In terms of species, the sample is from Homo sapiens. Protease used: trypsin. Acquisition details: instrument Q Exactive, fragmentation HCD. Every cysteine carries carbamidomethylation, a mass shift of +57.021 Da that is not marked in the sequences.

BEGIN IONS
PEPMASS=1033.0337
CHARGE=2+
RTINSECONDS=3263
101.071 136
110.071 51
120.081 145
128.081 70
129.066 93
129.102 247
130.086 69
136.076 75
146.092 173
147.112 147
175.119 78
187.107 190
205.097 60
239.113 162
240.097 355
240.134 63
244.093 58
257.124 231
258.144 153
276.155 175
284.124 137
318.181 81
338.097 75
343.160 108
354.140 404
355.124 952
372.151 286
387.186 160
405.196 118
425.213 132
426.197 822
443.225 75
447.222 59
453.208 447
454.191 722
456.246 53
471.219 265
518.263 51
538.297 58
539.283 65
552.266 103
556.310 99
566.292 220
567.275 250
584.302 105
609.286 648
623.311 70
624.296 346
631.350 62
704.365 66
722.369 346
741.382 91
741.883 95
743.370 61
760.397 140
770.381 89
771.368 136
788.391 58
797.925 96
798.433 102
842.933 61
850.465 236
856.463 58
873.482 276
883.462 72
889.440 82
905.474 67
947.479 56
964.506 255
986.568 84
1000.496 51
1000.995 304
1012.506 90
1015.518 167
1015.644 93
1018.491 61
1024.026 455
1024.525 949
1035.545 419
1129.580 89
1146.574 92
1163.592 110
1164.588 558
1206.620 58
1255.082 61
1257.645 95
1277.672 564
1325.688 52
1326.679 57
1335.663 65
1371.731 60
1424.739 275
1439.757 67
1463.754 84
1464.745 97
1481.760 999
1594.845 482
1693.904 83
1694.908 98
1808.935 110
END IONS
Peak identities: y1 = 147.112; y2 = 276.155; y3 = 405.196; y4 = 552.266; y5 = 609.286; y6 = 722.369; y7 = 850.465; y8 = 964.506; y9 = 1035.545; y10 = 1164.588; y11 = 1277.672; y12 = 1424.739; y13 = 1481.760; y13++ = 741.382; y14 = 1594.845; y14++ = 797.925; y15 = 1693.904; y16 = 1808.935; b2 = 257.124; b3 = 372.151; b4 = 471.219; b5 = 584.302; b7 = 788.391; y1-H2O = 129.102; y1-NH3 = 130.086; y2-H2O = 258.144; y3-H2O = 387.186; y6-H2O = 704.365; y8-NH3 = 947.479; y10-H2O = 1146.574; y13-H2O = 1463.754; y13-NH3 = 1464.745; b2-H2O = 239.113; b2-NH3 = 240.097; b3-H2O = 354.140; b3-NH3 = 355.124; b4-H2O = 453.208; b4-NH3 = 454.191; b5-H2O = 566.292; b5-NH3 = 567.275; b6-H2O = 623.311; b6-NH3 = 624.296; b7-H2O = 770.381; b7-NH3 = 771.368; b8-H2O = 883.462; b9-H2O = 1012.506; b12-H2O = 1325.688; b13-NH3 = 1439.757; a1 = 101.071; a4 = 443.225; a5 = 556.310; a7 = 760.397; parent-H2O++ = 1024.026; parent-NH3++ = 1024.525; int. GF = 205.097; int. QD = 244.093; int. LGF = 318.181; int. QDV = 343.160; int. GFLE = 447.222; int. QDVL = 456.246; imm F = 120.081; y13++ isotope = 741.883; y14++ isotope = 798.433; y15 isotope = 1694.908
Proposed peptide: QQDVLGFLEANKIGFEEK
Confidence: near certain, 99%
Share of listed intensity explained: 78% | Neutral mass: 2064.053 Da